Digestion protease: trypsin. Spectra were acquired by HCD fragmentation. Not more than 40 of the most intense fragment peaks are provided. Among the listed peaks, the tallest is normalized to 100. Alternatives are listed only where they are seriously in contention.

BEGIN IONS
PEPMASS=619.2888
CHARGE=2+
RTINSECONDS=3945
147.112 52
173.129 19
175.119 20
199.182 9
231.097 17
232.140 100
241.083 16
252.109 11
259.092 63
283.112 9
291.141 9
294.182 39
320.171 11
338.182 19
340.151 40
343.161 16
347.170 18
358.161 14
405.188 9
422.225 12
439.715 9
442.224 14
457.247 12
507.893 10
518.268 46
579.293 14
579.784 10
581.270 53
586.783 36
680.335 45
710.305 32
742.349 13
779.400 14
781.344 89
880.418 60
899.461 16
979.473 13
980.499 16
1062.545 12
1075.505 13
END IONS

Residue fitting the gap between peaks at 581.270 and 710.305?
A gap of 129.035 fits glutamate (E), residue mass 129.043.

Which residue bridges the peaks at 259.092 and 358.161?
Peak-to-peak difference 99.069; matches valine (V), residue mass 99.068.

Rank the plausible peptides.
EEVVAEYADGR
ID confidence: 0.99

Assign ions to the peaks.
| m/z | ion |
|---|---|
| 175.119 | y1 |
| 231.097 | a2 |
| 232.140 | y2 |
| 241.083 | b2-H2O |
| 259.092 | b2 |
| 291.141 | y5++ |
| 340.151 | b3-H2O |
| 347.170 | y3 |
| 358.161 | b3 |
| 581.270 | y5 |
| 710.305 | y6 |
| 781.344 | y7 |
| 880.418 | y8 |
| 979.473 | y9 |
Probably co-isolated: SLHNEVVYFK/2 at m/z 618.33, with y1 147.112, y2 294.182, b3 338.182, y3 457.247, b6 680.335, b7 779.400